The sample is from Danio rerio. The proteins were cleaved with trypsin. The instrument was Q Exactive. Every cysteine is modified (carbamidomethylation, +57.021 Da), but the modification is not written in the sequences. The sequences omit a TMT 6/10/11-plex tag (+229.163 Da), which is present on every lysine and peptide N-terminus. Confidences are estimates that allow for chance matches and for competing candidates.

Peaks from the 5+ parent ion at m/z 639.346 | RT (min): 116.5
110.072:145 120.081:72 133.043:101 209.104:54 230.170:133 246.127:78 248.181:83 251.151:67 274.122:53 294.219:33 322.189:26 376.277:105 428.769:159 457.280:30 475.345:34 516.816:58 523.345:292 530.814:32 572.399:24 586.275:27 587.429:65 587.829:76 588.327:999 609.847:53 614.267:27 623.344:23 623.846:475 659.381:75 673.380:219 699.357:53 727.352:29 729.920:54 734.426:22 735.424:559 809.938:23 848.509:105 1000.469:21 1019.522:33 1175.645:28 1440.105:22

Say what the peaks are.
110.072 immonium H
120.081 immonium F
133.043 immonium C(cam)
209.104 int AH
230.170 tag ion
246.127 int IC-CO
251.151 int HL
274.122 int IC
294.219 b1++
322.189 int AHL
376.277 y1
428.769 b4++
457.280 b5++
523.345 y2
530.814 b6++
587.429 b1
588.327 b7++
623.846 b8++
673.380 b9++
729.920 b10++
735.424 y4
809.938 b11++
848.509 y5
1175.645 b7

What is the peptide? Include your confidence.
1. KPGDGFDAVICLGNSFAHLPDFK (secure)

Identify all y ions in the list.
y1, y2, y4 and y5.

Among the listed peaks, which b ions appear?
b1, b4, b5, b6, b7, b8, b9, b10 and b11.

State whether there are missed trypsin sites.
No site was missed.